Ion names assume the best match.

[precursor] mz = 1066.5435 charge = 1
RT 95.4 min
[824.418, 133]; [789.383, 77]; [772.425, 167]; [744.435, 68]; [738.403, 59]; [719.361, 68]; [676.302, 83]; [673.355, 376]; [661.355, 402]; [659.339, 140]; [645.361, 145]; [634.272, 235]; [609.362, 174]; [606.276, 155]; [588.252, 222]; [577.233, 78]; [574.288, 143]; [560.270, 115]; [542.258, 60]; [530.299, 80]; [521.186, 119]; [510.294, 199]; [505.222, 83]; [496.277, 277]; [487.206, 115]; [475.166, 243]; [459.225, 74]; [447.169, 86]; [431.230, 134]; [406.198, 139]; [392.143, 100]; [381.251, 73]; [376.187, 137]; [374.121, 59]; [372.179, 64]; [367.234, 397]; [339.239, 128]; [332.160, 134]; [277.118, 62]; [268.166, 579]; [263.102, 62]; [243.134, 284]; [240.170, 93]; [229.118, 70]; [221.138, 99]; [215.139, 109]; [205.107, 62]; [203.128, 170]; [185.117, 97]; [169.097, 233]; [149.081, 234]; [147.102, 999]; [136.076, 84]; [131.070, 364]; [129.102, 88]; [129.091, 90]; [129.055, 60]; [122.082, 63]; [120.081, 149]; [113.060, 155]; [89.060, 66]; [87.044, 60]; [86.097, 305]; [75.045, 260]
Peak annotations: 661.36 [y6]; 824.42 [y7]; 243.13 [b2]; 406.20 [b3]; 574.29 [b5]; 673.36 [b6]; 772.43 [b7]; 277.12 [y2-H2O]; 376.19 [y3-H2O]; 215.14 [a2]; 645.36 [a6]; 744.44 [a7]; 268.17 [internal PAV]; 332.16 [internal YPA]; 367.23 [internal PAVV]; 431.23 [internal YPAV]; 496.28 [internal PAVVE]; 86.10 [Imm-L/I]; 120.08 [Imm-F]; 136.08 [Imm-Y]
Proposed sequence: LEYPAVVEF
Certainty: 99%
Explained intensity: 40%
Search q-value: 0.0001
Organism: Homo sapiens
Observed mass: 1065.536 Da

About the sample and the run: Organism: Homo sapiens. Sample details: strain: HMy2.C1R transfected with HLA-B*40:02; material: B lymphoblastoid cells; extract: HLA class I-bound peptides (W6/32 immunoaffinity, acid elution). Prep note: protease digestion skipped. Tandem mass spectra were obtained on Q Exactive by means of HCD fragmentation.